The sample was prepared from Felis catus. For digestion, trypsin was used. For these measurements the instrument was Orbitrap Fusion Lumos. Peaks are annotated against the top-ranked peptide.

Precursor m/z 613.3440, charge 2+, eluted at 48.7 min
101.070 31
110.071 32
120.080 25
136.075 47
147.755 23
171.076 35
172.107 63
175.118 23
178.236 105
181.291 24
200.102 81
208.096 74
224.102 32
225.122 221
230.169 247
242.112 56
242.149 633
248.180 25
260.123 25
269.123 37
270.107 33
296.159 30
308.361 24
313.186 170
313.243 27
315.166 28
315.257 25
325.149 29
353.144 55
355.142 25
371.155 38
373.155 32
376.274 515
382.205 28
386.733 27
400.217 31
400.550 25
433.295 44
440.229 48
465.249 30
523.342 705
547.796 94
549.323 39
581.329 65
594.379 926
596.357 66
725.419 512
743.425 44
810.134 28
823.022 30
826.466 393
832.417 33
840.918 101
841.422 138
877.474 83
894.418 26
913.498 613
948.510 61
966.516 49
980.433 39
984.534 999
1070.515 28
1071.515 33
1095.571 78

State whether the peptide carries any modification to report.
The answer is yes: a TMT 6/10/11-plex tag on K9.

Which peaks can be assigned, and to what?
376.27  y1
523.34  y2
594.38  y3
725.42  y4
826.47  y5
913.50  y6
984.53  y7
242.15  b2
313.19  b3
400.22  b4
966.52  y7-18
1095.57  y8-17
547.80  y8-18^2
225.12  b2-17
296.16  b3-17
382.21  b4-18
172.11  QA-28 internal
200.10  QA internal
242.11  AST-18 internal
260.12  AST internal
101.07  immonium Q
120.08  immonium F
230.17  whole tag

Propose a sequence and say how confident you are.
IQASTMAFK[TMT6plex]
ID confidence: confident
Other candidates: none

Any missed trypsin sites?
Count: 0.

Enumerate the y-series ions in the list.
y1, y2, y3, y4, y5, y6 and y7.

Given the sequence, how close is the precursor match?
The calculated value is m/z 613.3442, and the resulting error is -0.4 ppm.